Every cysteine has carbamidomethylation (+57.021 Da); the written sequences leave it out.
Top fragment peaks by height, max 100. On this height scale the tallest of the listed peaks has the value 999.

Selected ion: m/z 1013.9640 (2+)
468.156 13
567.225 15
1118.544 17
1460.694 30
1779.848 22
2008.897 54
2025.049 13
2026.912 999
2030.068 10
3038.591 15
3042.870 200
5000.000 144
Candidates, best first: {"SCGYVLNDHYCEQIIR": "probable"}
Mods: only the fixed ones
Monoisotopic mass: 2025.9037 Da
Mass error: +4.8 ppm
Bond coverage: 4 of 15
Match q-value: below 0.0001
Neutral mass: 2025.913 Da
Stretches of unproven order: S1-C2, G3-Y4, L6-D8, H9-R16
Fragment ions: {"468.156": "b4", "567.225": "b5", "1118.544": "y8", "1460.694": "y11", "1779.848": "y14", "2026.912": "precursor"}

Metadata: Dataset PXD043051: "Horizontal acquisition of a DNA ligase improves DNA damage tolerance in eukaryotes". Sample from Adineta vaga. Sample conditions: material: whole animal soluble protein extract. Cleaved with trypsin. Instrument: timsTOF Pro.